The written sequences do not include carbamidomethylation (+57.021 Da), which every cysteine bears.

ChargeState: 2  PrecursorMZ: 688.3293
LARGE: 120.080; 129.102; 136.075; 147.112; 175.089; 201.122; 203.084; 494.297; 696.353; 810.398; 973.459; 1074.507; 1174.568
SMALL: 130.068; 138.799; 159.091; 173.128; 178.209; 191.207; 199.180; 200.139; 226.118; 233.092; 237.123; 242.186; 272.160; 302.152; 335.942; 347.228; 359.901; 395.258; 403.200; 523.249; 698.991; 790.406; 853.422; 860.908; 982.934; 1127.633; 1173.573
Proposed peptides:
* MAVTYNSDFSIK: very high, 99%
Formula: C61H94N14O20S | Calculated mass: 1374.6490 Da | Explained intensity: 73% | Cleavages seen: 8 of 11 | Protein match: Candidate murein polymerase Glycosyltransferase family 51 (Fjoh_0829, A5FLR4) | Position in protein: 45-56 | Taxon: Flavobacterium johnsoniae | Observed mass: 1374.644 Da | Residues the ladder does not order: M1-A2, S7-D8, S10-I11
Matched peaks:
imm F 120.080
y1-H2O 129.102
imm Y 136.075
y1 147.112
VT-CO internal 173.128
a2 175.089
VT internal 201.122
b2 203.084
y2-H2O 242.186
AVT internal 272.160
b3 302.152
y3 347.228
b4 403.200
y4 494.297
y6 696.353
y7 810.398
y8 973.459
y9 1074.507
y10 1173.573

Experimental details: Organism(s): Flavobacterium johnsoniae UW101. Recorded for this sample: strain: UW101; extract: SDS-PAGE gel bands, trypsin digest. Proteolysis was carried out with trypsin. For these measurements the instrument was Orbitrap Fusion Lumos.